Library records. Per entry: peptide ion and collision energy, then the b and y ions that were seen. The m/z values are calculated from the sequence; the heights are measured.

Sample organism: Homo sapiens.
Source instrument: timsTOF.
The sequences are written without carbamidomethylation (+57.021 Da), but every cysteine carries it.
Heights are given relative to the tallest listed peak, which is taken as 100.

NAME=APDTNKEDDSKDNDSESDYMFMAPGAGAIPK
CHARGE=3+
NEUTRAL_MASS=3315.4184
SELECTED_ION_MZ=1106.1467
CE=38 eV
912.497   100 = y10
773.319   90 = b14++
710.420   71 = y8
1059.566   70 = y11
781.457   67 = y9
1223.531   62 = y23++

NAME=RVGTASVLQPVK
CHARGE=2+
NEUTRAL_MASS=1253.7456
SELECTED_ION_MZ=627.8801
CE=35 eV
912.526   100 = b9
572.315   58 = b6
1108.647   51 = b11
671.383   49 = b7
246.181   46 = y2
343.234   46 = y3
784.468   43 = b8
584.377   39 = y5
683.445   39 = y6
999.583   39 = y10

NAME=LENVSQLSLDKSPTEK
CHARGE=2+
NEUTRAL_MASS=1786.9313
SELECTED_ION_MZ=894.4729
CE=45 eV
377.203   100 = y3
561.288   86 = y5
689.383   72 = y6
1245.668   70 = y11
543.277   62 = b5
474.256   60 = y4
671.336   55 = b6
1117.610   31 = y10
917.494   13 = y8

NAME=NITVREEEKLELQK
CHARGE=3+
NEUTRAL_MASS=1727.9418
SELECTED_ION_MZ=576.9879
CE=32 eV
751.415   100 = y12++
651.357   87 = y10++
630.382   74 = y5
606.833   62 = b10++
700.891   58 = y11++
388.255   53 = y3
807.957   51 = y13++
444.263   40 = y7++
517.298   31 = y4
971.479   31 = b8
584.352   30 = b5
887.520   24 = y7
1099.574   24 = b9
758.477   22 = y6
842.437   22 = b7
329.182   16 = b3
713.394   15 = b6

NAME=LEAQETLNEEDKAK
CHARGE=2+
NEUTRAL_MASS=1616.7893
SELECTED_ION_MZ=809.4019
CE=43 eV
243.134   100 = b2
672.320   99 = b6
461.272   92 = y4
314.171   80 = b3
833.400   73 = y7
719.357   71 = y6
442.230   69 = b4
590.314   65 = y5
1176.574   64 = y10
1047.532   40 = y9
1304.633   40 = y11
1028.490   31 = b9
571.272   22 = b5
346.245   21 = y3
899.447   21 = b8
946.484   20 = y8
1471.691   9 = b13